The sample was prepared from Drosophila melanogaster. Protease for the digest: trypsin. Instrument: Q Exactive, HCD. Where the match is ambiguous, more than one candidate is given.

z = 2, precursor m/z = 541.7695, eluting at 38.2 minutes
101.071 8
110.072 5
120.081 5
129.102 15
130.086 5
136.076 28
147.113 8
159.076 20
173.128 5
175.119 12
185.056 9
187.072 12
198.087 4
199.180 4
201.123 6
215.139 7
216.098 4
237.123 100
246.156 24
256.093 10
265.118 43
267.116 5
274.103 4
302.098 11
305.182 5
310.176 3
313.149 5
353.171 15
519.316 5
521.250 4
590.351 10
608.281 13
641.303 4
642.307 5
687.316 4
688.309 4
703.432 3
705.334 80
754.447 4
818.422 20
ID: TYLPSQMSR
Assignment confidence: near certain, 99%
Modifications: none
Chemical formula: C46H75N13O15S
Precursor error: +1.7 ppm
Explained intensity: 63%
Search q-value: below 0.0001
Source protein: Coatomer subunit beta' (beta'COP, O62621)
Protein's organism: Drosophila melanogaster
Residues the ladder does not order: T1-Y2, Q6-S8
Annotated peaks: imm Q = 101.071, imm Y = 136.076, y(1) = 175.119, internal SQ-H2O = 198.087, internal SQ = 216.098, a(2) = 237.123, b(2) = 265.118, internal PSQ = 313.149, y(6)^2 = 353.171, y(4) = 521.250, y(5) = 608.281, y(6)-NH3 = 688.309, y(6) = 705.334, y(7) = 818.422